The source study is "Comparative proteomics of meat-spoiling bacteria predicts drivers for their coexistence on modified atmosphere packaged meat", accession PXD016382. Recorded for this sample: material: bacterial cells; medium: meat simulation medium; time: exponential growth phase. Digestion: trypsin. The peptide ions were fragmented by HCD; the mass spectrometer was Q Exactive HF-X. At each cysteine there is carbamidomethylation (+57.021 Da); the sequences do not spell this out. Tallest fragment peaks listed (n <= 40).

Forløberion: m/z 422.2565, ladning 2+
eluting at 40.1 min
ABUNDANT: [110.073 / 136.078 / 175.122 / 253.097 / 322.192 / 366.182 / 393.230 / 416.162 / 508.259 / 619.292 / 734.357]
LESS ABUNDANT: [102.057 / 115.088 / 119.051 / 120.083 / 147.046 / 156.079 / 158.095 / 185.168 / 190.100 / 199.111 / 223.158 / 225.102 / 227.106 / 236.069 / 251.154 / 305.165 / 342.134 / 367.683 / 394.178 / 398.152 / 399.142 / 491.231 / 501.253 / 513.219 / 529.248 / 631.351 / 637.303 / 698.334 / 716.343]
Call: VLDVIER, 85%; alternatively something unlisted, 15%
Precursor mass error: +14.5 ppm
Protein: Catabolite control protein A (ccpA, A0A1D2KYW2)
Residues: 37-43
Taxon: Brochothrix thermosphacta
Neutral mass: 842.498 Da
What each peak is:
mz,ion
175.12,y1
631.35,y5
158.10,y1-NH3
185.17,a2